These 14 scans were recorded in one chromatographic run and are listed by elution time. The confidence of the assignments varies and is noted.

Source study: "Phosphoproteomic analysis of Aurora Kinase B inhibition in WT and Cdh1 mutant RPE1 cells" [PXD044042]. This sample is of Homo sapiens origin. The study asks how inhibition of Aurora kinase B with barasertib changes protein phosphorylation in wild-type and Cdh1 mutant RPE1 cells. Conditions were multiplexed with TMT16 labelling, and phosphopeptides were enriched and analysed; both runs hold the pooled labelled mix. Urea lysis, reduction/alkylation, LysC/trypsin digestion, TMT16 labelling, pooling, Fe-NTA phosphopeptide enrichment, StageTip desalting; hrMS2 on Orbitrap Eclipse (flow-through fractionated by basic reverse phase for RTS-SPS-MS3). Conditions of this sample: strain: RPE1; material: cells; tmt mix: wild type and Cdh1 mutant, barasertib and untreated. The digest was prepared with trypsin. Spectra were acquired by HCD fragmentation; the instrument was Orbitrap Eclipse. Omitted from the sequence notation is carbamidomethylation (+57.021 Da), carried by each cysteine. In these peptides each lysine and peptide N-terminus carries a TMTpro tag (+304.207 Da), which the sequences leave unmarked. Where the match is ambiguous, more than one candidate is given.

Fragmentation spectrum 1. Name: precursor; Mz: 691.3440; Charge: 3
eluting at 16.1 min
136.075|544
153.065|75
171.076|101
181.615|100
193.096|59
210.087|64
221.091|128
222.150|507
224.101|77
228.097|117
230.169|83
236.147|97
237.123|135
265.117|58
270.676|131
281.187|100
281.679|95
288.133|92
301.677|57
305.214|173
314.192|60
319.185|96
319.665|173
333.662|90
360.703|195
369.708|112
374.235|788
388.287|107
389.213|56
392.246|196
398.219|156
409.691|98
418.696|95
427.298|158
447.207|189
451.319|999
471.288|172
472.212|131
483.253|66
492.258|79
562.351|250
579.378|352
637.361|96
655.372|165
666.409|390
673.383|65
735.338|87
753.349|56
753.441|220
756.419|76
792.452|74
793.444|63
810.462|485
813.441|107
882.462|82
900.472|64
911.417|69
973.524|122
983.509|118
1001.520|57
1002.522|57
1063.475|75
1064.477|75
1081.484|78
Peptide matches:
  S(+79.97)PPSTGSTYGSSQK	almost certain
Identified fragments: y1+ = 451.32, immonium Y = 136.08, y5+ = 810.46, y3+ = 666.41, y2+ = 579.38, y2-NH3+ = 562.35, y4+ = 753.44, whole tag = 305.21, b2-H3PO4+ = 471.29, b4-H3PO4+ = 655.37, int TY-CO = 237.12, b1+ = 472.21, int YG = 221.09, y6+ = 973.52, b6-H3PO4+ = 813.44, y2-NH3++ = 281.68, b4-H2O+ = 735.34, b8-H2O+ = 1081.48, b5-H3PO4+ = 756.42, y5-H2O+ = 792.45, b6+ = 911.42, b7-H3PO4+ = 900.47, int YG-CO = 193.10, int TY = 265.12, b8-H3PO4+ iso1 = 1002.52, b8-H3PO4+ = 1001.52, b4+ = 753.35

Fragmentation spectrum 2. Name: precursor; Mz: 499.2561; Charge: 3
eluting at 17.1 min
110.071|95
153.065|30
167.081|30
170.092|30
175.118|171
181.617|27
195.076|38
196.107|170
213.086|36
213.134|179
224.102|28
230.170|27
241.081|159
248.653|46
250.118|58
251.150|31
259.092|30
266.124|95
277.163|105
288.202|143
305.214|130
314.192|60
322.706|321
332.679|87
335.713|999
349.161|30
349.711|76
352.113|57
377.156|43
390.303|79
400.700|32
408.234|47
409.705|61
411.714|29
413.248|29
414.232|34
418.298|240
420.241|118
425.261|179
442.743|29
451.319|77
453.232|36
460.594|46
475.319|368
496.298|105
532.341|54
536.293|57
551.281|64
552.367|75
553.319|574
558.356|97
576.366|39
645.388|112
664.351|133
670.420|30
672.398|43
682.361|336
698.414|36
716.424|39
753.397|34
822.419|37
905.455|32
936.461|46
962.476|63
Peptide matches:
  LGTS(+79.97)AEGAHLR	almost certain
Identified fragments: y5+ = 553.32, b2+ = 475.32, y6+ = 682.36, b1+ = 418.30, y3+ = 425.26, y3++ = 213.13, y1+ = 175.12, y2+ = 288.20, y6-H2O+ = 664.35, whole tag = 305.21, b4-H3PO4+ = 645.39, y5++ = 277.16, y4+ = 496.30, b3-H2O+ = 558.36, immonium H = 110.07, int GAH = 266.12, y6-H2O++ = 332.68, a1+ = 390.30, y5-NH3+ = 536.29, y3-NH3+ = 408.23, y4++ = 248.65, b5-H3PO4+ = 716.42, b3+ = 576.37, y8-H3PO4+ = 822.42, y7+ = 753.40, int HL = 251.15, y8-H3PO4++ = 411.71

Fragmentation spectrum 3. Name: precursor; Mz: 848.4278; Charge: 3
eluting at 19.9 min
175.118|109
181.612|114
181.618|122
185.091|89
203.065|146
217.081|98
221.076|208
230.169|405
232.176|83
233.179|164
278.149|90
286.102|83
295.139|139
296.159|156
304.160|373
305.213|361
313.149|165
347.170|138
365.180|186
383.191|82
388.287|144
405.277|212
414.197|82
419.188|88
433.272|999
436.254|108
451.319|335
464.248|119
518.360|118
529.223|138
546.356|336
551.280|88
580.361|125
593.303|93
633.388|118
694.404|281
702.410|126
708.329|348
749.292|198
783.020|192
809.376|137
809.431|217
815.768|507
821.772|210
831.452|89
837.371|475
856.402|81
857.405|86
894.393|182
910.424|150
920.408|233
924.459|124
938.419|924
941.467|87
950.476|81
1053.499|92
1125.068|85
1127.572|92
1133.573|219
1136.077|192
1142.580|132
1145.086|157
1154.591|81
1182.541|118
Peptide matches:
  QISS(+79.97)EKEEDDNEK	highly likely
Identified fragments: b1+ = 433.27, prec-H3PO4+++ = 815.77, whole tag = 305.21, b2+ = 546.36, y1+ = 451.32, y3+ = 694.40, y4+ = 809.43, a1+ = 405.28, b4-H3PO4+ = 702.41, y2+ = 580.36, y5+ = 924.46, y7+ = 1182.54, b3+ = 633.39, a2+ = 518.36, y6+ = 1053.50, b5-H3PO4+ = 831.45, y11-H3PO4++ = 950.48

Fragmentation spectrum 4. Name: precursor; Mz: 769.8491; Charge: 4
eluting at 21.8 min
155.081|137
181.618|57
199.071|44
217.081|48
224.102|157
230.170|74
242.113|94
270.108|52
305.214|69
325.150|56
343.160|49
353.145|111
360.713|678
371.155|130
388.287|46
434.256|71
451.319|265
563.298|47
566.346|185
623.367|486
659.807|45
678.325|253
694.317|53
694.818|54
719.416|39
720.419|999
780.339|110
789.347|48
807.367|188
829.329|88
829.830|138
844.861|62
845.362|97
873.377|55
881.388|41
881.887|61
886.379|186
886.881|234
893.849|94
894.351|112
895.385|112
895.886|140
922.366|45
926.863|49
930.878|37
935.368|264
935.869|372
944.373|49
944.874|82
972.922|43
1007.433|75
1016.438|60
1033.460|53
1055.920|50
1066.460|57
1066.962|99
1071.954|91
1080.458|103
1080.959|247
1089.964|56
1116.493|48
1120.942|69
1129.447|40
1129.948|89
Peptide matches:
  EEDEPEERS(+79.97)GDETPGSEVPGDK	almost certain
Identified fragments: y4+ = 720.42, y4++ = 360.71, y3+ = 623.37, b13-NH3++ = 935.87, y1+ = 451.32, b13-H2O++ = 935.37, b3+ = 678.33, b17-H3PO4++ iso1 = 1080.96, b4+ = 807.37, y2+ = 566.35, int PGS-H2O = 224.10, b13-H3PO4++ iso1 = 895.89, b11++ iso1 = 829.83, int PG = 155.08, int PGSE = 371.16, b12++ iso1 = 894.35, b13-H3PO4++ = 895.39, b11-H3PO4++ = 780.34, b17-H3PO4++ = 1080.46, b12-H3PO4++ iso1 = 845.36, int PGS = 242.11, b12++ = 893.85, b17++ iso1 = 1129.95, b11++ = 829.33, b13++ iso1 = 944.87, b1+ = 434.26, b17-NH3++ = 1120.94, whole tag = 305.21, b12-H3PO4++ = 844.86, b9-H3PO4++ iso1 = 694.82, b9-H3PO4++ = 694.32, b6+ = 1033.46, int PGD = 270.11, b16-H2O++ = 1055.92, b13++ = 944.37, int TPGS = 343.16, int SE = 217.08, b2+ = 563.30, b8++ = 659.81, int SE-H2O = 199.07, b17++ = 1129.45

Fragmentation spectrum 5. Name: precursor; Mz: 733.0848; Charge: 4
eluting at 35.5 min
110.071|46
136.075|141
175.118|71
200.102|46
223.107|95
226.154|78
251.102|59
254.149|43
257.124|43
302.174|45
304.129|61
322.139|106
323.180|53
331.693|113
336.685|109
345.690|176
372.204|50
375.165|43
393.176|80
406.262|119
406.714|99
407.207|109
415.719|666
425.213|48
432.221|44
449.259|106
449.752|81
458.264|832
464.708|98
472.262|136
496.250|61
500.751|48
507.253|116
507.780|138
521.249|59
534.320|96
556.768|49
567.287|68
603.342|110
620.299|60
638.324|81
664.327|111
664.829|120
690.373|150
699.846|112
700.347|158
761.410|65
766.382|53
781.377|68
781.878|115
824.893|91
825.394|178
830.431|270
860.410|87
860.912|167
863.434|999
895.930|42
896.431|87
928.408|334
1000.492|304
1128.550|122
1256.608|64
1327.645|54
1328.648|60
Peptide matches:
  TQS(+79.97)SAS(+79.97)LAASYAAQQHPQAAASYR	highly likely
  TQSS(+79.97)AS(+79.97)LAASYAAQQHPQAAASYR	less likely
Too few site-determining ions to place the modification firmly.
Identified fragments, assuming the first: y8+ = 863.43, b6-H3PO4+ = 928.41, y9+ = 1000.49, y15++ iso1 = 825.39, y16++ iso1 = 860.91, y13++ iso1 = 700.35, b4-H3PO4+ = 690.37, immonium Y = 136.08, y10+ = 1128.55, y12++ iso1 = 664.83, b1+ = 406.26, y14++ iso1 = 781.88, y13++ = 699.85, y12++ = 664.33, b3-H3PO4+ = 603.34, y3-H2O+ = 407.21, int ASY = 322.14, b2+ = 534.32, int SY-CO = 223.11, y15++ = 824.89, y16++ = 860.41, y17++ iso1 = 896.43, y6+ = 638.32, int AASY = 393.18, y1+ = 175.12, y14++ = 781.38, y5+ = 567.29, b5-H3PO4+ = 761.41, y11+ = 1256.61, int ASY-H2O = 304.13, y4+ = 496.25, y12+ iso1 = 1328.65, y11-NH3++ = 620.30, y14+++ = 521.25, int SY = 251.10, y12+ = 1327.65, y7+ = 766.38, y9++ = 500.75, y3+ = 425.21, int AQ = 200.10, immonium H = 110.07, y8++ = 432.22, int QQ = 257.12, y17++ = 895.93

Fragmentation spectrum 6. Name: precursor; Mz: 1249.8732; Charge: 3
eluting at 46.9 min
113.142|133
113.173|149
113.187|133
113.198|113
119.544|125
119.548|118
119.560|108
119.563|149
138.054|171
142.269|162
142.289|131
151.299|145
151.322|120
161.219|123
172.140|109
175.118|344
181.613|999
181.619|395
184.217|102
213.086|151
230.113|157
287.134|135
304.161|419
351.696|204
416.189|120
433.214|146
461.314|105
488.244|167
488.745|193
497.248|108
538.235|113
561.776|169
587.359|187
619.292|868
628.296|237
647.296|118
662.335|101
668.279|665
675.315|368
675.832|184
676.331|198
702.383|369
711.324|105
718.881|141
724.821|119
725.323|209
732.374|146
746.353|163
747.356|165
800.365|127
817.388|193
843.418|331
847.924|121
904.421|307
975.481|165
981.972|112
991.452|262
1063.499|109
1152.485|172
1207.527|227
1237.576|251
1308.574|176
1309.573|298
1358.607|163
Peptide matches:
  RGS(+79.97)DASDFDLLETQSACSDTSESSAAGGQGNSR	almost certain
Identified fragments: b9-H3PO4++ = 619.29, b9++ = 668.28, b4-H3PO4+ = 702.38, y7+ = 675.32, y1+ = 175.12, y10+ = 904.42, y11+ = 991.45, b9-H3PO4+ = 1237.58, y13+ = 1207.53, b10++ iso1 = 725.32, b4-H3PO4++ = 351.70, b10-H3PO4++ iso1 = 676.33, y9+ = 817.39, b7-H3PO4++ iso1 = 488.75, b3-H3PO4+ = 587.36, b10-H3PO4++ = 675.83, y14+ = 1308.57, b8-H3PO4++ = 561.78, b7-H3PO4++ = 488.24, b7-H3PO4+ = 975.48, y8+ = 746.35, int TQ = 230.11, b11-H3PO4++ = 732.37, y4+ = 433.21, int QSA = 287.13, b4+ = 800.37, y4-NH3+ = 416.19, b10++ = 724.82, b1+ = 461.31

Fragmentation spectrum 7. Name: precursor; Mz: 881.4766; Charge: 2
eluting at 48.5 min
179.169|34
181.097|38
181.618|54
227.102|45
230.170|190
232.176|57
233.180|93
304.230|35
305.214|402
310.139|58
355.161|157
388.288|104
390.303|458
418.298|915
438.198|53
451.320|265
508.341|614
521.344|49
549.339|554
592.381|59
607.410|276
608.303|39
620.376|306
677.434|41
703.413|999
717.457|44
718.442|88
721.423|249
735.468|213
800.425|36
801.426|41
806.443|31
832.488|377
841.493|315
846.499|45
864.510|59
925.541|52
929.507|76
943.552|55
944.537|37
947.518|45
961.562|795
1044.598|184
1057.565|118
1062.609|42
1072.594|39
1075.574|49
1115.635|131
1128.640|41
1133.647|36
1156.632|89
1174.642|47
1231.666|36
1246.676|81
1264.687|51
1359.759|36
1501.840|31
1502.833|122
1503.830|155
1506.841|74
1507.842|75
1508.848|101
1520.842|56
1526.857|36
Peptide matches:
  IMAT(+79.97)PEQVGK	almost certain
Identified fragments: b4-H3PO4+ = 703.41, b1+ = 418.30, y6+ = 961.56, y2+ = 508.34, b2+ = 549.34, a1+ = 390.30, whole tag = 305.21, prec-H3PO4++ = 832.49, b3+ = 620.38, y3+ = 607.41, y1+ = 451.32, y4+ = 735.47, y7-H3PO4+ = 1044.60, int PEQ = 355.16, y8-H3PO4+ = 1115.64, b7-H3PO4+ = 1057.57, b8-H3PO4+ = 1156.63, y4-NH3+ = 718.44, y9-H3PO4+ = 1246.68, b6-H3PO4+ = 929.51, y5+ = 864.51, a3+ = 592.38, y6-H2O+ = 943.55, a2+ = 521.34, y5-H2O+ = 846.50, int PE = 227.10, y4-H2O+ = 717.46, y6-NH3+ = 944.54

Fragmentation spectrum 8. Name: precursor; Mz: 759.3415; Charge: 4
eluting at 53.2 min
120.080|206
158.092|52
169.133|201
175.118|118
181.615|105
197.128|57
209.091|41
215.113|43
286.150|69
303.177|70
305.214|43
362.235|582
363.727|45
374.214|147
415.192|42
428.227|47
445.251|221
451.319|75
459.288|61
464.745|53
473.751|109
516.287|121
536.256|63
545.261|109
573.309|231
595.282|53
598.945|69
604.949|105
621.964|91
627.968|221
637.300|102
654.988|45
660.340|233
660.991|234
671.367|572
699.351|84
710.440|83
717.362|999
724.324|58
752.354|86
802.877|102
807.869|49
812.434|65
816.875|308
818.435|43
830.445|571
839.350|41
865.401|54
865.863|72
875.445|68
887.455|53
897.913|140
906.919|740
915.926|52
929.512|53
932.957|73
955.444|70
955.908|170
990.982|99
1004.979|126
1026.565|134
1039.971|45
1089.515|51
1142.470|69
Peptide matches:
  GPPDFS(+79.97)SDEEREPT(+79.97)PVLGSGAAAAGR	about even
  GPPDFSS(+79.97)DEEREPT(+79.97)PVLGSGAAAAGR	about even
Too few site-determining ions to place the modification firmly.
Identified fragments, assuming the first: y9+ = 717.36, b1+ = 362.24, b4+ = 671.37, y10+ = 830.45, b12-H3PO4++ = 816.88, y8+ = 660.34, y7+ = 573.31, y5+ = 445.25, immonium F = 120.08, int PV-CO = 169.13, b14-H3PO4++ = 955.91, y4+ = 374.21, y12+ = 1026.57, y6+ = 516.29, y1+ = 175.12, b11-H3PO4++ = 752.35, y9-H2O+ = 699.35, y19-H3PO4++ = 932.96, b12++ = 865.86, y3+ = 303.18, y3-NH3+ = 286.15, y18-H3PO4++ = 875.45, y10-H2O+ = 812.43, b2+ = 459.29, int PV = 197.13, b13-H3PO4++ = 865.40, b6-H3PO4+ = 887.46, y13-H2O++ = 595.28, y11+ = 929.51, y1-NH3+ = 158.09, y18-NH3++ = 915.93, b8-H3PO4+ = 1089.52, y5-NH3+ = 428.23, y2-NH3+ = 215.11, whole tag = 305.21, b5+ = 818.44, int EER = 415.19

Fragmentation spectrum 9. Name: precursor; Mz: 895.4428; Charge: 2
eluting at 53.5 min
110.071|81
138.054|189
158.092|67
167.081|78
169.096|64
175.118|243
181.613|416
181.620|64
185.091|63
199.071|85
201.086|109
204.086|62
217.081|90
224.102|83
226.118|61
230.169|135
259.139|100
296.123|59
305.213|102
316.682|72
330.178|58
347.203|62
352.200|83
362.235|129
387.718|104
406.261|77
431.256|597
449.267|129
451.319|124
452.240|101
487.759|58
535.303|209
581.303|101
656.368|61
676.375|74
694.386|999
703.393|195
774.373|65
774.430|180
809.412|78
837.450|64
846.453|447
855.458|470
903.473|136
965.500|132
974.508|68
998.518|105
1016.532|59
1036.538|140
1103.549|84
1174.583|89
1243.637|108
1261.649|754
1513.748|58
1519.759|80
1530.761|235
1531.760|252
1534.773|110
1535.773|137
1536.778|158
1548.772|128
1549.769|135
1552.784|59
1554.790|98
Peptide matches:
  GS(+79.97)PQAGVDLSFATR	almost certain
Identified fragments: y6+ = 694.39, y12+ = 1261.65, b2-H3PO4+ = 431.26, prec-H3PO4++ = 846.45, y1+ = 175.12, y10+ = 1036.54, y9+ = 965.50, b1+ = 362.24, y12-H2O+ = 1243.64, b8-H3PO4+ = 998.52, whole tag = 305.21, y5+ = 581.30, y2-NH3+ = 259.14, y7+ = 809.41, y6-H2O+ = 676.38, y1-NH3+ = 158.09, y3+ = 347.20, b4-H3PO4+ = 656.37, int PQ = 226.12, y3-NH3+ = 330.18

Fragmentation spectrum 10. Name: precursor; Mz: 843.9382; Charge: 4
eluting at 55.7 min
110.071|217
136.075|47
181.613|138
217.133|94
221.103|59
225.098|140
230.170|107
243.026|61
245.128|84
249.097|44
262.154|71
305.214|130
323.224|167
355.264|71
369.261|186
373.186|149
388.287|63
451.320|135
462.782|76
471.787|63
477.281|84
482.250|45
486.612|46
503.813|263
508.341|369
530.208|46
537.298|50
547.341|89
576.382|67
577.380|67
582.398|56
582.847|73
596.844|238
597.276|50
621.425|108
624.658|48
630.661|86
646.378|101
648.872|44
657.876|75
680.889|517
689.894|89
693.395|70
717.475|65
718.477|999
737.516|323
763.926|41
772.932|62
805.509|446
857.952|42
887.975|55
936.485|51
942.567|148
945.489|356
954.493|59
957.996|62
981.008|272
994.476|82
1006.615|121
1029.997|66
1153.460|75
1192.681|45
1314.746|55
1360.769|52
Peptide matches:
  KPGDGEVS(+79.97)PSTEDAPFQHSPLGK	almost certain
Identified fragments: y4+ = 718.48, b8-H3PO4++ = 680.89, y5+ = 805.51, y2+ = 508.34, b13-H3PO4++ = 945.49, b1+ = 737.52, b14-H3PO4++ = 981.01, b4++ = 503.81, b6++ = 596.84, immonium H = 110.07, b1++ = 369.26, int PFQ = 373.19, y6+ = 942.57, int HS = 225.10, y1+ = 451.32, whole tag = 305.21, b4+ = 1006.62, y3+ = 621.43, b7++ = 646.38, int PF-CO = 217.13, int PF = 245.13, b13++ = 994.48, y6-H2O++ = 462.78, y9++ = 657.88, y10++ = 693.40, b14++ = 1030.00, y6++ = 471.79, y15++ = 958.00, b10-H3PO4++ = 772.93, y9+ = 1314.75, b12-H3PO4++ = 887.98, b8-H3PO4+ = 1360.77, int PFQHS = 597.28, int PSTED = 530.21, b6+ = 1192.68, y9-H2O++ = 648.87

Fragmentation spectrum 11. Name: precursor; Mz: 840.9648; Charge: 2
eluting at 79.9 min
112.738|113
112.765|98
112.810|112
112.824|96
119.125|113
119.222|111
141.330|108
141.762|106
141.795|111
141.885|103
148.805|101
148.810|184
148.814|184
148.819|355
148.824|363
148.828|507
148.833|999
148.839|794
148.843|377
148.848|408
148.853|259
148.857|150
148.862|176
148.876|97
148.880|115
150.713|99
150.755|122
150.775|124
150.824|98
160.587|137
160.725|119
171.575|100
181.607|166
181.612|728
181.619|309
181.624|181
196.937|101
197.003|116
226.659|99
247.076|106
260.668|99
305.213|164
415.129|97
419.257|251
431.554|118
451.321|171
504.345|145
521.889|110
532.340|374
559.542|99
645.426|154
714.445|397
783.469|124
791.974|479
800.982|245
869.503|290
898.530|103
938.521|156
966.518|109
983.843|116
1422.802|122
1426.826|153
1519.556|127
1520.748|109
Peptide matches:
  NLLS(+79.97)PSSFK	almost certain
Identified fragments: prec-H3PO4++ = 791.97, b4-H3PO4+ = 714.45, b2+ = 532.34, y5+ = 869.50, b1+ = 419.26, y1+ = 451.32, whole tag = 305.21, y6-H3PO4+ = 938.52, b3+ = 645.43, a2+ = 504.35, b6-H3PO4+ = 898.53

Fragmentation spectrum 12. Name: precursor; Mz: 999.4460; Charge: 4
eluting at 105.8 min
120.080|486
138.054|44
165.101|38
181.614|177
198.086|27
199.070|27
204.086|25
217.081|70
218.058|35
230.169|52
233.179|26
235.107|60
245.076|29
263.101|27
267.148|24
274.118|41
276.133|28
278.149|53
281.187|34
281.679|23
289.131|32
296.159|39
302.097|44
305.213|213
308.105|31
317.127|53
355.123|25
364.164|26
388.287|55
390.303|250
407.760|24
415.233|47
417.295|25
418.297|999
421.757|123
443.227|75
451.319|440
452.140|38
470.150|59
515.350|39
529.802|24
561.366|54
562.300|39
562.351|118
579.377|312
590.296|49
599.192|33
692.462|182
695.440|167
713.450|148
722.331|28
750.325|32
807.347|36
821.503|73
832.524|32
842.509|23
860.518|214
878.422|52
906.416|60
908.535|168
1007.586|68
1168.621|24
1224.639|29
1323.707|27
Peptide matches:
  LPPTFFCGVCS(+79.97)DTDEDNGNGEDFQSELQK	about even
  LPPTFFCGVCSDT(+79.97)DEDNGNGEDFQSELQK	less likely
Too few site-determining ions to place the modification firmly.
Identified fragments, assuming the first: b1+ = 418.30, immonium F = 120.08, y1+ = 451.32, y2+ = 579.38, a1+ = 390.30, b5+ = 860.52, whole tag = 305.21, y3+ = 692.46, y5+ = 908.54, b4-H2O+ = 695.44, b4+ = 713.45, y2-NH3+ = 562.35, int PPTF = 443.23, y4+ = 821.50, int DT = 217.08, b6+ = 1007.59, int DF-CO = 235.11, y2-H2O+ = 561.37, int PPT-H2O = 278.15, int CGV = 317.13, int PPTFF = 590.30, int GED = 302.10, b2+ = 515.35, int PPT = 296.16, int CG = 218.06, a5+ = 832.52, int PPTFFC = 750.33, int FC = 308.11, int DE = 245.08, b8+ = 1224.64, int FQ = 276.13, int DF = 263.10, b9+ = 1323.71, int DT-H2O = 199.07, y2-NH3++ = 281.68, b5-H2O+ = 842.51

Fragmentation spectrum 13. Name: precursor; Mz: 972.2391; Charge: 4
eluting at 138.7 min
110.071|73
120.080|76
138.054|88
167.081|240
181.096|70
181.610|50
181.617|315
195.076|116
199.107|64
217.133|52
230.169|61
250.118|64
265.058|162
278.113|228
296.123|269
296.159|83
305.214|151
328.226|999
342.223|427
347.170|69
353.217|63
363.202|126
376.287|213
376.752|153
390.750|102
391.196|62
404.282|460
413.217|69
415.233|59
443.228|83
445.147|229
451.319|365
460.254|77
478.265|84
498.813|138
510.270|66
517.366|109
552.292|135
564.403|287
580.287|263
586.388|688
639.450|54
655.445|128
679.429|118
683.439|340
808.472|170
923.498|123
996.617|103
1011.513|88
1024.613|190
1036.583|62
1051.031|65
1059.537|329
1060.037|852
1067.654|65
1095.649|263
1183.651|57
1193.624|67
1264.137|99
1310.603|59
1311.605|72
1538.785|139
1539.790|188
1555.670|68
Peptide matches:
  VIS(+79.97)PPPFAPS(+79.97)PTLPPTFHPEEFLDEDLK	highly likely
  VIS(+79.97)PPPFAPSPT(+79.97)LPPTFHPEEFLDEDLK	less likely
Too few site-determining ions to place the modification firmly.
Identified fragments, assuming the first: b3-H3PO4+ = 586.39, b1+ = 404.28, y1+ = 451.32, b4-H3PO4+ = 683.44, y15++ = 1059.54, y2+ = 564.40, b8-H3PO4+ = 1095.65, int PPTFH = 580.29, a1+ = 376.29, b7-H3PO4+ = 1024.61, y10+ iso1 = 1539.79, y4+ = 808.47, whole tag = 305.21, y10+ = 1538.79, y5+ = 923.50, y3+ = 679.43, b2+ = 517.37, int PPTF = 443.23, int PPT = 296.16, immonium F = 120.08, immonium H = 110.07, int PPFA = 413.22, b8+ = 1193.62, int PPPFA = 510.27, y15-NH3++ = 1051.03, y6+ = 1036.58, y7+ = 1183.65

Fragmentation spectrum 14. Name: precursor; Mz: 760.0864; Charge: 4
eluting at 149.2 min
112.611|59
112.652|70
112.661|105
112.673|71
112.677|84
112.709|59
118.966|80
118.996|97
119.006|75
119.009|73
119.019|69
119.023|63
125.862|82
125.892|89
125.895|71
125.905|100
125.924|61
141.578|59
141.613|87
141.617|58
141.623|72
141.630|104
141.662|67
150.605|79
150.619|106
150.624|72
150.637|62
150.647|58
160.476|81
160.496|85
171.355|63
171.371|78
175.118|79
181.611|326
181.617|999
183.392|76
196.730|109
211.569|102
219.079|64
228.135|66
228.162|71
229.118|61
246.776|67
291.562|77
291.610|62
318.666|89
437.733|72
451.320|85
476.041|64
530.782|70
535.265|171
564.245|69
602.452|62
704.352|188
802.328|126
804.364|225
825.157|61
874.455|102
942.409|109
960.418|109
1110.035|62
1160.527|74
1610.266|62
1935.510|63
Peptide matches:
  SES(+79.97)GGLGVSMVEYVLSSS(+79.97)PGDSCLR	about even
  S(+79.97)ESGGLGVSMVEYVLSSS(+79.97)PGDSCLR	less likely
  SES(+79.97)GGLGVSMVEYVLSS(+79.97)SPGDSCLR	less likely
  S(+79.97)ESGGLGVSMVEYVLSS(+79.97)SPGDSCLR	less likely
Too few site-determining ions to place the modification firmly.
Identified fragments, assuming the first: y7+ = 804.36, b5-H3PO4+ = 704.35, y4+ = 535.27, b5+ = 802.33, y9-H3PO4+ = 960.42, b7-H3PO4+ = 874.46, y1+ = 175.12, y11-H3PO4+ = 1160.53